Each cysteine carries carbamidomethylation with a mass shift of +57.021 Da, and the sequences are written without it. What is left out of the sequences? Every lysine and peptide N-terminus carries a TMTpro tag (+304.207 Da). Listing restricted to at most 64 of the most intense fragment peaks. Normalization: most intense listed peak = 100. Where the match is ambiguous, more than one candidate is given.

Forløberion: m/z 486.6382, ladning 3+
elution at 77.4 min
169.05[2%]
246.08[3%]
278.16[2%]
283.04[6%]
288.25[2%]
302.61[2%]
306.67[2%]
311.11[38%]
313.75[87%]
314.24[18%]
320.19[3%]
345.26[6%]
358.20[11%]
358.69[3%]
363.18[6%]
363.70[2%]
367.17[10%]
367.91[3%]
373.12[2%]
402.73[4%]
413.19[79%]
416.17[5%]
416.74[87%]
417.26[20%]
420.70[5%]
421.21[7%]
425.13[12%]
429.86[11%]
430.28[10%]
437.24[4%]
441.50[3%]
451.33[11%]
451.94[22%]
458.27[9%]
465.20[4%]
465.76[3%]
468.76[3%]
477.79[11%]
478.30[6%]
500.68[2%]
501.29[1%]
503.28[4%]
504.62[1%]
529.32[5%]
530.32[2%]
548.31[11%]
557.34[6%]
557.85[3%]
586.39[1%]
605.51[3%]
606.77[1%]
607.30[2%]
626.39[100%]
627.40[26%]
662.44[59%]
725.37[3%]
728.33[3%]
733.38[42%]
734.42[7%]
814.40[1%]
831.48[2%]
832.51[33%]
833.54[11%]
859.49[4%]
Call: VVTEVPALVAR
Match probability: 99%
Chemical formula: C60[13C]7H117N15[15N]2O18; Theoretical neutral mass: 1456.8938 Da; Precursor error: -0.7 ppm; Explained intensity: 54%; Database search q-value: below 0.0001
Peaks accounted for:
626.39  y6
313.75  y6++
416.74  b5++
733.38  b4
832.51  b5
627.40  y6 13C
548.31  b8-H2O++
833.54  b5 13C
367.17  b4++
458.27  y4
734.42  b4 13C
363.18  y7++
345.26  y3
557.34  b8++
478.30  y9++
529.32  y5
503.28  b2
246.08  y2
725.37  y7
530.32  y5 13C

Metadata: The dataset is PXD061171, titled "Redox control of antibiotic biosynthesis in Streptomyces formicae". Species of origin: Streptomyces formicae. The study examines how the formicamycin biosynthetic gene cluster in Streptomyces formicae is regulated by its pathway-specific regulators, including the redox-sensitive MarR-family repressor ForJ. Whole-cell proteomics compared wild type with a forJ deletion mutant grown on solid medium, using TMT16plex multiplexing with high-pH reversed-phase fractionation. Enzyme used for proteolysis: trypsin. Mass spectrometer Orbitrap Eclipse, fragmentation CID. Expect fragment mass errors of up to 0.5 m/z.